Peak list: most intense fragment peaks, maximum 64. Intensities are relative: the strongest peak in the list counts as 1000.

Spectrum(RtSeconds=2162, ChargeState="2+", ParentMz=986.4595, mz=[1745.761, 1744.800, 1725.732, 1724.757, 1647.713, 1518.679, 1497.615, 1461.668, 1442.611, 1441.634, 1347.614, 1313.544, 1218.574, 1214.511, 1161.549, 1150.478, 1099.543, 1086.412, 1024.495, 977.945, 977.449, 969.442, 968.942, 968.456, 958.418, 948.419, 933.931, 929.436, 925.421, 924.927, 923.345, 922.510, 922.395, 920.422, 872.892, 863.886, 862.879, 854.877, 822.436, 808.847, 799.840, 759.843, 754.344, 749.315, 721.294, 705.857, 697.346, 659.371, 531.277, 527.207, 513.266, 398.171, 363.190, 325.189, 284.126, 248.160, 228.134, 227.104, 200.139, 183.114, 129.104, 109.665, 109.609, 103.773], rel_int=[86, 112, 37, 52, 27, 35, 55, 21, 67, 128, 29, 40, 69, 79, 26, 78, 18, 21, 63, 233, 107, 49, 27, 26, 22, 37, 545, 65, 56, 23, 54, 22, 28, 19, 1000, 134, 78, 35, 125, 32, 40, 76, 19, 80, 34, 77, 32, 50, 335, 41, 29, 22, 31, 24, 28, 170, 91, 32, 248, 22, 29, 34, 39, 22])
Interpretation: NLPEGNEGHSDYKPADTK
ID confidence: 0.99
Theoretical neutral mass: 1970.8970 Da
Matched intensity: 69%
Measured neutral mass: 1970.904 Da
Order not fixed by the main ion series: S10-D11, P14-A15, T17-K18
Matched peaks:
y1-H2O	129.104
a2	200.139
internal PE	227.104
b2	228.134
y2	248.160
internal PEG	284.126
b3	325.189
y3	363.190
y5-H2O	513.266
internal PEGNE	527.207
y5	531.277
y6	659.371
b7	754.344
y14^2+	759.843
y7	822.436
b16^2+	862.879
y16-H2O^2+	863.886
y16^2+	872.892
y8-NH3	920.422
y17^2+	929.436
b9	948.419
p-H2O^2+	977.449
p-NH3^2+	977.945
y9	1024.495
b11	1150.478
y10	1161.549
y11	1218.574
b12	1313.544
y12	1347.614
b13	1441.634
y13	1461.668
y14	1518.679
y15	1647.713
b16	1724.757
y16	1744.800

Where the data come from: Enzyme used for proteolysis: trypsin. The fragmentation method was HCD, and the measurements were made on Orbitrap Exploris 480.